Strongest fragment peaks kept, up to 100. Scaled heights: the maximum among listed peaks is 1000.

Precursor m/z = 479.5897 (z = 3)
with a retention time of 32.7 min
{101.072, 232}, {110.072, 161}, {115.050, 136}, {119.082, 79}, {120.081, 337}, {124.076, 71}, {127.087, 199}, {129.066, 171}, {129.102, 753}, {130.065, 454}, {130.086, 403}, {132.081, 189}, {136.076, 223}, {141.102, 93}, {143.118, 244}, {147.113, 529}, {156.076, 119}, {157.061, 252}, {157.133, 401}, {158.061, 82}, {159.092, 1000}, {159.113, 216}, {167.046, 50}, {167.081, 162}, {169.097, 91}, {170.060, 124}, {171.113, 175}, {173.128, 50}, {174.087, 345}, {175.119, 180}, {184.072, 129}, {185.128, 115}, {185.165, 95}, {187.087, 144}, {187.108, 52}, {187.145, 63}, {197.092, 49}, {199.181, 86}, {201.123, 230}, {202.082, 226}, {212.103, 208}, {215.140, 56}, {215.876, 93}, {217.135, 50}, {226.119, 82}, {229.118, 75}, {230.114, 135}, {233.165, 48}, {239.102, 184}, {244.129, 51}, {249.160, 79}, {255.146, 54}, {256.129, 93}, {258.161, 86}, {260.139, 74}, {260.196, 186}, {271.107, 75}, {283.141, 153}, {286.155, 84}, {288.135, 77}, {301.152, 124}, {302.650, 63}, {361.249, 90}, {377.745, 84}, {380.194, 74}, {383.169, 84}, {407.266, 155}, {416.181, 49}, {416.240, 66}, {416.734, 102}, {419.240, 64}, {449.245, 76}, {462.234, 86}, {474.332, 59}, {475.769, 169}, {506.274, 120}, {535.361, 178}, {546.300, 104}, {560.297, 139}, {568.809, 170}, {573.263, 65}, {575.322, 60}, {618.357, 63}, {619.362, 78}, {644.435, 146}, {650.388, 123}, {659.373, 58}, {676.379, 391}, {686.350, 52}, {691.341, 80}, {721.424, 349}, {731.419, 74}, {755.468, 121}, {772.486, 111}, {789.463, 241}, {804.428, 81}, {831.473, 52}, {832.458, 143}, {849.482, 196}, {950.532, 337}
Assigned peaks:
* 101.072 = immonium Q
* 120.081 = immonium F
* 129.102 = y(1)-H2O+
* 130.086 = y(1)-NH3+
* 147.113 = y(1)+
* 159.092 = immonium W
* 174.087 = a(2)+
* 184.072 = b(2)-H2O+
* 202.082 = b(2)+
* 260.196 = y(2)+
* 283.141 = b(3)-H2O+
* 301.152 = b(3)+
* 407.266 = y(3)+
* 416.181 = internal TQAD
* 416.240 = y(7)-H2O++
* 416.734 = y(7)-NH3++
* 462.234 = internal ADKF
* 475.769 = y(8)++
* 535.361 = y(4)+
* 560.297 = y(9)-NH3++
* 568.809 = y(9)++
* 650.388 = y(5)+
* 721.424 = y(6)+
* 831.473 = y(7)-H2O+
* 832.458 = y(7)-NH3+
* 849.482 = y(7)+
* 950.532 = y(8)+
Proposed peptide: NSVWTQADKFLK
Confidence: 99%
Also possible: n/a
Modifications: none; Molecular formula: C66H101N17O19; Calculated monoisotopic mass: 1435.7460 Da; Share of listed intensity explained: 43%; Bond coverage: 10 of 11; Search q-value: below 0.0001; Organism: Echinococcus multilocularis

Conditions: The biological source of the sample is Echinococcus multilocularis. Conditions of this sample: material: metacestode vesicle tissue; method: nanoLC C18, Q Exactive, data-dependent label-free. Enzyme: trypsin. The method of fragmentation was HCD.